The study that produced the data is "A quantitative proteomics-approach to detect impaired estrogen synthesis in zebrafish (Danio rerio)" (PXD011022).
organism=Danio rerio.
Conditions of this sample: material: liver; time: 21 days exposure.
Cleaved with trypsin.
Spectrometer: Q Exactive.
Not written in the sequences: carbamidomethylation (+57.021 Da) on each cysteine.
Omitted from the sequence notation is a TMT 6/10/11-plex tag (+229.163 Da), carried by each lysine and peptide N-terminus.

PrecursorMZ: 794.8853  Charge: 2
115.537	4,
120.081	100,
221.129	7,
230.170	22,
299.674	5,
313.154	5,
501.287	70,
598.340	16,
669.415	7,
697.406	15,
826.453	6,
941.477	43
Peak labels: 313.154 is y_2 | 501.287 is b_3 | 598.340 is b_4 | 697.406 is b_5 | 826.453 is b_6 | 941.477 is b_7 | 669.415 is a_5 | 120.081 is immonium F | 230.170 is whole tag
Suggested sequence: VGDPVEDFSTFF, probability 0.99
Molecular formula: C72[13C]4H106N13[15N]O23; Explained intensity: 94%; Cleavages seen: 6 of 11; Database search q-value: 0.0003; Source protein: Delta-1-pyrroline-5-carboxylate dehydrogenase, mitochondrial (aldh4a1, Q7SY23); Protein positions: 370-381; Species: Danio rerio; Peptide ends: one end was not made by the enzyme